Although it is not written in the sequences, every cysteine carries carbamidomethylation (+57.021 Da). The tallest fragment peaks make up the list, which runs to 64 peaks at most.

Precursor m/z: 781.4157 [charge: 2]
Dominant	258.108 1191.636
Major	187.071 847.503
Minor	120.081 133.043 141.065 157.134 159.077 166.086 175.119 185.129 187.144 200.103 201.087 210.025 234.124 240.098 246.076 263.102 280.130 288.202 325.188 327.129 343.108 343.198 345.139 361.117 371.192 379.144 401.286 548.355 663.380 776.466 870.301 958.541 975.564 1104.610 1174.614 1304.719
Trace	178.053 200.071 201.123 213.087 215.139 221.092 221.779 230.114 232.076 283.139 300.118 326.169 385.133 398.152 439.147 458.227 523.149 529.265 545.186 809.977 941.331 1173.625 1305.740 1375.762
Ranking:
1. GEAISEQALDFILR	confident
PTMs: none | Chemical formula: C69H112N18O23 | Error: +1.3 ppm | Bond coverage: 12 of 13 | Neutral mass: 1560.817 Da | Residues the ladder does not order: G1-E2
Ions assigned: imm F 120.081; int(AI-CO) 157.134; a2+ 159.077; y1+ 175.119; int(AI) 185.129; b2+ 187.071; int(QA) 200.103; int(EA) 201.087; int(IS) 201.123; a3+ 230.114; b3-H2O+ 240.098; b3+ 258.108; int(DF) 263.102; y2+ 288.202; int(SEQ-H2O) 327.129; a4+ 343.198; int(SEQ) 345.139; b4+ 371.192; y3+ 401.286; b5+ 458.227; y4+ 548.355; y5+ 663.380; y6+ 776.466; y7+ 847.503; y8-NH3+ 958.541; y8+ 975.564; y9+ 1104.610; y10-H2O+ 1173.625; y10-NH3+ 1174.614; y10+ 1191.636; y11+ 1304.719; y12+ 1375.762

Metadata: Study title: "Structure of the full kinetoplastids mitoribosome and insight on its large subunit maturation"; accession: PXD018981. Organisms in this study: Leishmania tarentolae and Trypanosoma cruzi cruzi. Protein cleavage by trypsin. Mass spectrometer: Q Exactive.